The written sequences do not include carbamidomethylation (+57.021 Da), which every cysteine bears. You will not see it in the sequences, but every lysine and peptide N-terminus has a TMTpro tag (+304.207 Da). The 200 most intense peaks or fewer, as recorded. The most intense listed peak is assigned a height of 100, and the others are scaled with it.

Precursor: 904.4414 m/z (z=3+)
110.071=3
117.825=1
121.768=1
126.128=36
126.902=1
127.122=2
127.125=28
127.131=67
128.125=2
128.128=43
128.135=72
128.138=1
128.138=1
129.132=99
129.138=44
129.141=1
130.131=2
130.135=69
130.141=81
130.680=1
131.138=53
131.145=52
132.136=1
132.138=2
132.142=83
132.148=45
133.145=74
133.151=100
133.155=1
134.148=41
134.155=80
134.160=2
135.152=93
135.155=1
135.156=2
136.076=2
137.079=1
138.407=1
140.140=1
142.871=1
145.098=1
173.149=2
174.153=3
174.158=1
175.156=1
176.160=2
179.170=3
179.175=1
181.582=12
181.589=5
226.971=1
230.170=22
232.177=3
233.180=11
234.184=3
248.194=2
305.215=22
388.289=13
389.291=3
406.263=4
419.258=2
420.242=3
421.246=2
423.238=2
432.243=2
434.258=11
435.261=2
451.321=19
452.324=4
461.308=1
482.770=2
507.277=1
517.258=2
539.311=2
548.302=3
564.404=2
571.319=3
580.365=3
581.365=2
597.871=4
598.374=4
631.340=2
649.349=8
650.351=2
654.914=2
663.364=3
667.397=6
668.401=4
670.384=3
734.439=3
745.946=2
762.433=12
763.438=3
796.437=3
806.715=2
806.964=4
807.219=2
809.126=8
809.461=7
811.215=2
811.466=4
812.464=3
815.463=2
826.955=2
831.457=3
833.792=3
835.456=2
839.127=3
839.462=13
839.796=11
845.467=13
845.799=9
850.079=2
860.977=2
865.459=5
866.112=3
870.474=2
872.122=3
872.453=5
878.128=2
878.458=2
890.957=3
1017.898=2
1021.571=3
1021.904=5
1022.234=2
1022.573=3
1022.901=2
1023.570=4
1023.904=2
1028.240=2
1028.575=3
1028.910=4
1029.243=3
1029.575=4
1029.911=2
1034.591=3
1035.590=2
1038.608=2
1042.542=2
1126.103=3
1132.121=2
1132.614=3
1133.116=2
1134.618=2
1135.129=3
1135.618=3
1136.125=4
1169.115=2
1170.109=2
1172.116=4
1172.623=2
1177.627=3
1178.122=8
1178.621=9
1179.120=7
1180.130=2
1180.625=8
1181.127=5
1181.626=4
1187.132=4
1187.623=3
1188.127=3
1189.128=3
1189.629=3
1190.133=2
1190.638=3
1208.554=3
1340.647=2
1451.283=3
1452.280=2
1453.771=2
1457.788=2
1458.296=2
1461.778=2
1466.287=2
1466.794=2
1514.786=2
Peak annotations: 451.321 (y1 +K); 580.365 (y2 +E); 667.397 (y3 +S); 796.437 (y4 +E); 434.258 (b1 +E); 548.302 (b2 +N); 649.349 (b3 +T); 762.433 (b4 +I); 597.871 (b5++ +K); 865.459 (y5-H3PO4); 631.340 (b3-H2O); 1457.788 (b7-NH3); 745.946 (b8-H3PO4++); 406.263 (a1); 734.439 (a4); 305.215 (whole tag); 126.128 (reporter ion); 127.122 (reporter ion); 127.125 (reporter ion); 127.131 (reporter ion); 128.125 (reporter ion); 128.128 (reporter ion); 128.135 (reporter ion); 128.138 (reporter ion); 128.138 (reporter ion); 129.132 (reporter ion); 129.138 (reporter ion); 129.141 (reporter ion); 130.131 (reporter ion); 130.135 (reporter ion); 130.141 (reporter ion); 131.138 (reporter ion); 131.145 (reporter ion); 132.136 (reporter ion); 132.138 (reporter ion); 132.142 (reporter ion); 132.148 (reporter ion); 133.145 (reporter ion); 133.151 (reporter ion); 133.155 (reporter ion); 134.148 (reporter ion); 134.155 (reporter ion); 134.160 (reporter ion); 135.152 (reporter ion); 135.155 (reporter ion); 135.156 (reporter ion); 435.261 (b1 isotope); 452.324 (y1 isotope); 581.365 (y2 isotope); 598.374 (b5++ isotope); 650.351 (b3 isotope); 668.401 (y3 isotope); 763.438 (b4 isotope)
Peptide: ENTIKLS(ph)NCS(ph)ESEK
Confidence in the match: 99%
Also possible: none
Calculated monoisotopic mass: 2710.3108 Da | Bonds covered: 9 of 13 | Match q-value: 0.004 | Observed mass: 2710.302 Da | Stretches of unproven order: L6-S10

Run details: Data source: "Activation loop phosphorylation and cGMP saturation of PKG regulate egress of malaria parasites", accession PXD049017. Sample from Plasmodium falciparum 3D7. Experimental condition: strain: 3D7; material: schizonts; treatment: compound 2 for 2 h then washout for 15 min; extract: phosphopeptides (SMOAC TiO2 and Fe-NTA), high pH reversed-phase fraction; tmt mix: PKG-GFP control, pkg T695A and pkg T695E lines (rapamycin treated), 3 biological x 2 technical replicates; fraction: 4. Digested with trypsin. The instrument was Orbitrap Eclipse, and the fragmentation method was HCD.